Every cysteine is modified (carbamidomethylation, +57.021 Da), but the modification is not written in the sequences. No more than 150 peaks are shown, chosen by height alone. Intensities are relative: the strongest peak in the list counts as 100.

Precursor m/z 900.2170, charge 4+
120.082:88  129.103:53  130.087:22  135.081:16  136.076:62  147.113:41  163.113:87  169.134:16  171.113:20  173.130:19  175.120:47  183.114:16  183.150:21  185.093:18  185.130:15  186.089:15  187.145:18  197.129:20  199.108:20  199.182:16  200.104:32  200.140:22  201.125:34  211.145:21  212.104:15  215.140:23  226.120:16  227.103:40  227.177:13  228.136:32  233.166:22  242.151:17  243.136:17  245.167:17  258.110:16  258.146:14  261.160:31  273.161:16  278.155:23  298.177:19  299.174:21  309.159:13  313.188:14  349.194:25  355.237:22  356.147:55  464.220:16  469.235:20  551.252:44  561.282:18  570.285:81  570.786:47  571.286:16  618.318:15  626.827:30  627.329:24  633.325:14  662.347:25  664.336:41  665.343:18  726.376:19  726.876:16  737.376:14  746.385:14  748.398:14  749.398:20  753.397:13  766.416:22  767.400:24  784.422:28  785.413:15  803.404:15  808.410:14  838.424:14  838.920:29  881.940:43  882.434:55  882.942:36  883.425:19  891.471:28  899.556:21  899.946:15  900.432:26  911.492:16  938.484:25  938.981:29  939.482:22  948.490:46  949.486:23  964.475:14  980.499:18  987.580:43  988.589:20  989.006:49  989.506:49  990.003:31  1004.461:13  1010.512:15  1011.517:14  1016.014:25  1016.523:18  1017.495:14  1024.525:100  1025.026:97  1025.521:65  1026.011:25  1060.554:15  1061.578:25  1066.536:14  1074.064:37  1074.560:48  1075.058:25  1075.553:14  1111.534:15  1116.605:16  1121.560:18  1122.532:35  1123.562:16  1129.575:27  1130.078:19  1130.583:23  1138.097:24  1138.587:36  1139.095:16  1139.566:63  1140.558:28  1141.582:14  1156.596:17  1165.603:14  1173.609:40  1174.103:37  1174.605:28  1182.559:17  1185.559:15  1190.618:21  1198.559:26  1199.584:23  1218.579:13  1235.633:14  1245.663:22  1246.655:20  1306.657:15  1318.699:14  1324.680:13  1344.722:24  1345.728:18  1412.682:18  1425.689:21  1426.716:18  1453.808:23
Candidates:
1. (+42.01)-QSKPVTTPEEIAQVATISANGDKEIGNIISDAMK - 0.45
2. something unlisted - 0.55
Observed mass: 3596.839 Da
Peak identities:
129.103	y1-H2O
130.087	y1-NH3
147.113	y1
169.134	int(PV-CO)
171.113	int(VA)
173.130	int(VT-CO)
183.114	int(VT-H2O)
185.093	b3-NH3^2
185.130	int(IA)
186.089	int(AN)
187.145	int(TI-CO)
197.129	int(PV)
199.108	int(TP)
199.182	int(II-CO)
200.104	int(AQ)
200.140	int(QV-CO)
201.125	int(VT)
215.140	int(TI)
227.103	int(PE)
227.177	int(II)
228.136	int(QV)
243.136	int(EI)
258.110	b2
258.146	int(KE)
278.155	y2
298.177	int(PVT)
299.174	int(AQV)
313.188	int(SKP)
349.194	y3
356.147	int(PEE)
464.220	y4
469.235	int(PEEI)
551.252	y5
561.282	b10-H2O^2
570.285	b10^2
570.786	b10^2 13C
571.286	b10^2 13C2
618.318	b11-NH3^2
626.827	b11^2
627.329	b11^2 13C
662.347	b12^2
664.336	y6
665.343	y6 13C
726.376	b13^2
726.876	b13^2 13C
737.376	y14-NH3^2
766.416	b7-H2O
767.400	b7-NH3
784.422	b7
838.424	y16^2
881.940	y17^2
882.434	y17^2 13C
882.942	y17^2 13C2
891.471	y8
938.484	y18^2
938.981	y18^2 13C
939.482	y18^2 13C2
948.490	y9
949.486	y9 13C
980.499	y19-NH3^2
989.006	y19^2
989.506	y19^2 13C
990.003	y19^2 13C2
1010.512	b9
1011.517	b9 13C
1016.014	y20-NH3^2
1016.523	y20-NH3^2 13C
1024.525	y20^2
1025.026	y20^2 13C
1025.521	y20^2 13C2
1061.578	y10
1074.064	y21^2
1074.560	y21^2 13C
1075.058	y21^2 13C2
1075.553	y21^2 13C3
1121.560	b10-H2O
1122.532	b10-NH3
1129.575	y22-NH3^2
1130.078	y22-NH3^2 13C
1130.583	y22-NH3^2 13C2
1138.097	y22^2
1139.566	b10
1173.609	y23^2
1174.103	y23^2 13C
1174.605	y23^2 13C2
1190.618	y11
1235.633	b11-NH3
1306.657	b12-NH3
1318.699	y12

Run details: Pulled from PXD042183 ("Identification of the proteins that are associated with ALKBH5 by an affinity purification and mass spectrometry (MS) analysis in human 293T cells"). The sample was obtained from Homo sapiens. Proteins were subjected to digestion with trypsin. The spectra come from Q Exactive, and fragmentation was by HCD.